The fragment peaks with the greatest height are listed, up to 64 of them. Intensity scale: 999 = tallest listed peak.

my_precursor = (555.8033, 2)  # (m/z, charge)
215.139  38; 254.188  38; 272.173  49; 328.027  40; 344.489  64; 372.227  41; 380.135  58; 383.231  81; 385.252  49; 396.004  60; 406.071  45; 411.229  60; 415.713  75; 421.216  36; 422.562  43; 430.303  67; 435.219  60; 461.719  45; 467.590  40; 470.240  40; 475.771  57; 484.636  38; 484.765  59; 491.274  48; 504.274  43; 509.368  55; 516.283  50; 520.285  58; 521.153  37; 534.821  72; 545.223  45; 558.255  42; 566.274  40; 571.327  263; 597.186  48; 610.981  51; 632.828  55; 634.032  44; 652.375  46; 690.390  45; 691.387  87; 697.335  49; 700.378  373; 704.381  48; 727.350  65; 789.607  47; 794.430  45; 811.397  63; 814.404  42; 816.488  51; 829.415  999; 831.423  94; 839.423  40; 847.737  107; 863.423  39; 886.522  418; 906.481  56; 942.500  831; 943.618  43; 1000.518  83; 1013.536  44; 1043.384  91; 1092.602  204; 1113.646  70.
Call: [Delta:H(2)C(2)]-AALEEWLPR [fairly confident]
Intensity explained: 46%
Cleavages seen: 7 of 8
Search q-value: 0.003
Protein match: Endonuclease III-like protein 1 (NTHL1, P78549)
Neutral mass: 1109.592 Da
Peak labels: {"a3": 254.188, "y2": 272.173, "y3": 385.252, "b4": 411.229, "internal-LEEW": 558.255, "y4": 571.327, "y5": 700.378, "y6-H2O": 811.397, "y6": 829.415, "b7": 839.423, "y7": 942.500, "y8": 1013.536}

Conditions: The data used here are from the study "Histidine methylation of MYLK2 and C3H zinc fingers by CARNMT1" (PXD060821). Species listed for the study: Caenorhabditis elegans and Homo sapiens. Sample details: strain: Flp-In T-REx 293 (HEK293-derived). Digestion enzyme: trypsin. Mass spectrometer: timsTOF Pro.